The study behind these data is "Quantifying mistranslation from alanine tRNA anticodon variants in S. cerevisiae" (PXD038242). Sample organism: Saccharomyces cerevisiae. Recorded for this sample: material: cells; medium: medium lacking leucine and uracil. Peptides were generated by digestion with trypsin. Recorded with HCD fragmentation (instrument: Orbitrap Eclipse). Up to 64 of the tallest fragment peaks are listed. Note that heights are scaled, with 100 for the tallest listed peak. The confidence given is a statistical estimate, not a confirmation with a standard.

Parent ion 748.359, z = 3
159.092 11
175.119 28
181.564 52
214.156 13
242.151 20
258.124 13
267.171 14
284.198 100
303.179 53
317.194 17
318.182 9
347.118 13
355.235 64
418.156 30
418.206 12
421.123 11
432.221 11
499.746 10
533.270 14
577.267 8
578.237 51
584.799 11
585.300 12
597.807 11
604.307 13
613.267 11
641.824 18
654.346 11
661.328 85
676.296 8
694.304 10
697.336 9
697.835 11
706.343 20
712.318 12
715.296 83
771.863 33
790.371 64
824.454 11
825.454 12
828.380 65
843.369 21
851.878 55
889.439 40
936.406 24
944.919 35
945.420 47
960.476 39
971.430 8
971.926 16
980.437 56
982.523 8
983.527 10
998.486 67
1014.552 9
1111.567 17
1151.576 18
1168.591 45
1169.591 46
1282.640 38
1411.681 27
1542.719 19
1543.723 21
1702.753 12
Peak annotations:
- y1 +R, 175.119
- y3 +GA, 303.179
- y4 +D, 418.206
- y5 +C[Carbamidomethyl], 578.237
- y6 +H, 715.296
- y7 +L, 828.380
- y8 +K[Acetyl], 998.486
- y8++, 499.746
- y9 +L, 1111.567
- y10 +G, 1168.591
- y10++, 584.799
- y11 +N, 1282.640
- y11++, 641.824
- y12 +E, 1411.681
- y12++, 706.343
- y13 +M, 1542.719
- y13++, 771.863
- y14 +C[Carbamidomethyl], 1702.753
- y14++, 851.878
- y15++ +W, 944.919
- y16++ +A, 980.437
- b2 +IK[Acetyl], 284.198
- b3 +A, 355.235
- y10-NH3, 1151.576
- y12-H2O++, 697.336
- y12-NH3++, 697.835
- y14-NH3++, 843.369
- y15-NH3++, 936.406
- y16-H2O++, 971.430
- y16-NH3++, 971.926
- b2-NH3, 267.171
- int(K[Acetyl]A-CO), 214.156
- int(K[Acetyl]A), 242.151
- int(AW), 258.124
- int(WC[Carbamidomethyl]), 347.118
- int(AWC[Carbamidomethyl]), 418.156
- int(C[Carbamidomethyl]ME), 421.123
- W immonium, 159.092
- y10++ isotope, 585.300
- y15++ isotope, 945.420
- y10 isotope, 1169.591
- y13 isotope, 1543.723
First choice: IK[Acetyl]AWC[Carbamidomethyl]MENGLK[Acetyl]LHC[Carbamidomethyl]DGAR (90%)
PTMs: acetylation on K2, carbamidomethylation on C5, acetylation on K11 and carbamidomethylation on C14; Intensity explained: 73%; Bonds covered: 15 of 17; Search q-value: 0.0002; Species: Saccharomyces cerevisiae; Neutral mass: 2242.055 Da; Order taken from the database: I1-K2, G16-A17